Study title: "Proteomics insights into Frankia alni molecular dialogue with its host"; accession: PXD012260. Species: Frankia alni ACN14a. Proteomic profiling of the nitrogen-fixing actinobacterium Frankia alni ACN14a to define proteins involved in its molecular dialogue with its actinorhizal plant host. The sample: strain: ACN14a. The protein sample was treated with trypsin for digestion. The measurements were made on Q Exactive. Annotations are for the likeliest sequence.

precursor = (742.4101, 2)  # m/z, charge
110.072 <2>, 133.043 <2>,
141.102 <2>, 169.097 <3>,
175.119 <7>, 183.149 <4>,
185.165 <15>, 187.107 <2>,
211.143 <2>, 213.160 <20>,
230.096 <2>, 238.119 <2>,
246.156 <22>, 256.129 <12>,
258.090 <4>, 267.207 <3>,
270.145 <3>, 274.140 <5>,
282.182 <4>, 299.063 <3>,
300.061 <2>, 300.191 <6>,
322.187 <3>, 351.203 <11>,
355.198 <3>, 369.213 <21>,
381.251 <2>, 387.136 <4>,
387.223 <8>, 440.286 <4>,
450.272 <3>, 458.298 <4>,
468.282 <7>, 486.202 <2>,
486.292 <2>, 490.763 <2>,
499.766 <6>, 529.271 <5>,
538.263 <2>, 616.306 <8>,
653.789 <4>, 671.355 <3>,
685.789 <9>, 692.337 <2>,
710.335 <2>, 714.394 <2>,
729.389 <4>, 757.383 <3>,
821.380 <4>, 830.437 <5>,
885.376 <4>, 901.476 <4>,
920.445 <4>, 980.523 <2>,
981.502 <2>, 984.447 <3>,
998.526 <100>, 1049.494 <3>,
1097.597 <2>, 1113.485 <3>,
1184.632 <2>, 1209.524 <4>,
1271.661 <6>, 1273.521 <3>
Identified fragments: 141.102 -> PA-CO internal, 169.097 -> PA internal, 175.119 -> y1, 185.165 -> a2, 187.107 -> VS internal, 213.160 -> b2, 238.119 -> SPA-H2O internal, 246.156 -> y2, 256.129 -> SPA internal, 270.145 -> PAT internal, 274.140 -> VSS internal, 282.182 -> b3-H2O, 300.191 -> b3, 355.198 -> SVPA internal, 369.213 -> b4-H2O, 387.223 -> b4, 458.298 -> a5, 468.282 -> b5-H2O, 486.292 -> b5, 490.763 -> y10-H2O++, 499.766 -> y10++, 529.271 -> y5, 616.306 -> y6, 729.389 -> y7, 830.437 -> y8, 901.476 -> y9, 980.523 -> y10-H2O, 981.502 -> y10-NH3, 998.526 -> y10, 1097.597 -> y11, 1184.632 -> y12, 1271.661 -> y13
Leading candidate: LVSSVPATISPADAR (0.99)
Modified residues: none
Formula: C64H110N18O22
Precursor error: +1.0 ppm
Matched intensity: 74%
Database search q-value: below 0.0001
From protein: SnoaL-like domain-containing protein (FRAAL4373, Q0RHL1)
Protein positions: 14-28
Protein's organism: Frankia alni
Residues whose order the peaks leave open: L1-V2, P11-D13
Probable second peptide in the scan: LPC(cam)EVEM(ox)ASEFR (2+), giving 211.143 -> b2, 322.187 -> y2, 538.263 -> y4, 885.376 -> y7, 984.447 -> y8, 1113.485 -> y9, 1273.521 -> y10